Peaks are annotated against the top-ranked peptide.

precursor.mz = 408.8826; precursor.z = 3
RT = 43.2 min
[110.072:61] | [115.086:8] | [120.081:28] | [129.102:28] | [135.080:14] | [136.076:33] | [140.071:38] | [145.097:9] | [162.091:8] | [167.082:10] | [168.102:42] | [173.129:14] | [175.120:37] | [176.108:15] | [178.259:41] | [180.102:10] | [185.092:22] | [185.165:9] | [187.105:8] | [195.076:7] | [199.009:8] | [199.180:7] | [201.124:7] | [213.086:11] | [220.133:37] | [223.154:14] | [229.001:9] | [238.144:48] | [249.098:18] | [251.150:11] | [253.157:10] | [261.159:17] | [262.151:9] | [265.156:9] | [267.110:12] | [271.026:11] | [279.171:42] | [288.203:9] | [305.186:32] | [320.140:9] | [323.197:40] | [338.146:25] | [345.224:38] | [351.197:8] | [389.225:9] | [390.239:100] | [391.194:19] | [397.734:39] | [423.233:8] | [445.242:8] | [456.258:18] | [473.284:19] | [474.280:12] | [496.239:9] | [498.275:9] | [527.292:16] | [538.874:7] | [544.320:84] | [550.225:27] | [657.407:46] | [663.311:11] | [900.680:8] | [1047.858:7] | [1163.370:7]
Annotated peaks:
175.120 y1 +R
288.203 y2 +L
345.224 y3 +G
473.284 y4 +Q
544.320 y5 +A
657.407 y6 +I
397.734 y7^2 +H
456.258 y4-17
527.292 y5-17
389.225 y7-17^2
213.086 b2-18
550.225 b5-18
663.311 b6-18
338.146 internal AEH
110.072 immonium H
Putative peptide: ETAEHIAQGLR, probability 99%
Molecular formula: C51H85N17O18
Monoisotopic mass: 1223.6258 Da
Bond coverage: 7 of 10
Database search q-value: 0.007
Organism: Homo sapiens
Neutral mass: 1223.626 Da
Order taken from the database: E1-E4

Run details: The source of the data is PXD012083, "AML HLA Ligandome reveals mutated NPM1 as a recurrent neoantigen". The biological source of the sample is Homo sapiens. Experimental condition: clinical group: acute myeloid leukemia; extract: HLA-bound peptides (immunoprecipitation). Note that the peptides were measured with no protease digestion. For these spectra the fragmentation method was HCD.